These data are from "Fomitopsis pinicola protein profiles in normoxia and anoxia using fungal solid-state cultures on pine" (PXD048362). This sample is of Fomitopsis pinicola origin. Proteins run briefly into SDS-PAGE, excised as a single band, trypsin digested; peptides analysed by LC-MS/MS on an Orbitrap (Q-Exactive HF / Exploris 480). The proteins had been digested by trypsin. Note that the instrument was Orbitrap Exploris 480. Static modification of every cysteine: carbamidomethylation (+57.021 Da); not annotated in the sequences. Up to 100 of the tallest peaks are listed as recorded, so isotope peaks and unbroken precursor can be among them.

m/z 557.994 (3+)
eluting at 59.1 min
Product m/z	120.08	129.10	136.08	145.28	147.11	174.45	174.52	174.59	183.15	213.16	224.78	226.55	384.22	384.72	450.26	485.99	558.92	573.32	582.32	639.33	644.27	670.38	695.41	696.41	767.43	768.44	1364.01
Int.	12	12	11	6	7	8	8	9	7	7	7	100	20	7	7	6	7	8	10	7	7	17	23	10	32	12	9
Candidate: KNPELLPLPPPSEIK
How sure: fairly high, 90%
Calculated mass: 1670.9607 Da; Cleavages seen: 6 of 14; Order taken from the database: K1-L5, P7-L8, P11-I14
Fragment annotation: [(147.11, "y1"), (573.32, "y5"), (670.38, "y6"), (767.43, "y7"), (384.22, "y7++"), (582.32, "b5"), (695.41, "b6"), (129.10, "y1-H2O"), (384.72, "y7++ isotope"), (696.41, "b6 isotope"), (768.44, "y7 isotope")]